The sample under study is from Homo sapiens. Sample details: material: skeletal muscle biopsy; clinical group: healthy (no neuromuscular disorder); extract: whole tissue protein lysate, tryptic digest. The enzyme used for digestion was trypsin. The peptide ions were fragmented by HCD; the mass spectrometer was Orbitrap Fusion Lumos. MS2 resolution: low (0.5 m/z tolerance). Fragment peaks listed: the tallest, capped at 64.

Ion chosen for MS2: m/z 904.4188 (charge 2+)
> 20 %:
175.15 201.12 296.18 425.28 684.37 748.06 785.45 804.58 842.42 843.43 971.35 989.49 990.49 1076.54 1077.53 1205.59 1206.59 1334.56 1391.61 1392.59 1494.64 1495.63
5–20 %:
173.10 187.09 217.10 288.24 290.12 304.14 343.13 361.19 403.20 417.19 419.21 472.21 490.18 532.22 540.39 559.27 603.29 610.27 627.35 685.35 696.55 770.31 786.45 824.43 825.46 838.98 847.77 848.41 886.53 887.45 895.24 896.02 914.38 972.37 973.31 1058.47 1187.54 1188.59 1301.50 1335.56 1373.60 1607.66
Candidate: LSLCGEESFGTGSDHIR
Est. probability: 99%
Alternatives: nothing close
Mods: none
Chemical formula: C75H118N22O28S
Error: +1.3 ppm
Bonds covered: 16 of 16
Taxon: Homo sapiens
Ion assignments: a2 = 173.10 | y1 = 175.15 | b2 = 201.12 | y2 = 288.24 | b3-H2O = 296.18 | b4 = 417.19 | y3 = 425.28 | y4 = 540.39 | b6 = 603.29 | y5-NH3 = 610.27 | y5 = 627.35 | y6 = 684.37 | y6 13C = 685.35 | y13^2 = 696.55 | y14^2 = 748.06 | y7 = 785.45 | y7 13C = 786.45 | y15^2 = 804.58 | y8-H2O = 824.43 | y8-NH3 = 825.46 | y8 = 842.42 | y8 13C = 843.43 | y16^2 = 847.77 | precursor-H2O^2 = 895.24 | y9 = 989.49 | y9 13C = 990.49 | y10-H2O = 1058.47 | y10 = 1076.54 | y10 13C = 1077.53 | y11-H2O = 1187.54 | y11 = 1205.59 | y11 13C = 1206.59 | y12 = 1334.56 | y12 13C = 1335.56 | y13-H2O = 1373.60 | y13 = 1391.61 | y13 13C = 1392.59 | y14 = 1494.64 | y14 13C = 1495.63 | y15 = 1607.66